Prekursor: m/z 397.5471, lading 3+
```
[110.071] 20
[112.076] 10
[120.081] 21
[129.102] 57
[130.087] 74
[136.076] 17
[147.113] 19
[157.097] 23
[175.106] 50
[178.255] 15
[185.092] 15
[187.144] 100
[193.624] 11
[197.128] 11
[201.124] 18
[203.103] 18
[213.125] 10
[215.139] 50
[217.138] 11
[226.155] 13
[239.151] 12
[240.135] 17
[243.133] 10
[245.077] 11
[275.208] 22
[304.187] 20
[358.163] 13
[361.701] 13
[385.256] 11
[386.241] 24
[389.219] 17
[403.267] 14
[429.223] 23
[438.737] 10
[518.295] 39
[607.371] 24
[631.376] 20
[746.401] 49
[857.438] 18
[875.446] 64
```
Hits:
#1 TTIEDLDQKK | 99%
Chemical formula: C50H87N13O20
Backbone bonds with an ion: 8 of 9
Protein match: Structural maintenance of chromosomes protein 2 (SMC2, O95347)
Neutral mass: 1189.619 Da
Order not fixed by the main ion series: none
Annotation:
129.10 y1-H2O
130.09 y1-NH3
147.11 y1
175.11 a2
185.09 b2-H2O
187.14 int. TI-CO
193.62 y3-NH3^2+
197.13 int. TI-H2O
203.10 b2
215.14 int. TI
243.13 int. IE
245.08 int. ED
275.21 y2
358.16 int. IED
385.26 y3-H2O
386.24 y3-NH3
403.27 y3
429.22 y7-H2O^2+
518.30 y4
631.38 y5
746.40 y6
857.44 y7-H2O
875.45 y7

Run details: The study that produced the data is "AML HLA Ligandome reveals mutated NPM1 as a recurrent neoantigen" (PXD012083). The sample was prepared from Homo sapiens. Recorded for this sample: clinical group: acute myeloid leukemia; extract: HLA-bound peptides (immunoprecipitation). The analysis was done without digesting the sample with a protease. Precursors were fragmented using HCD.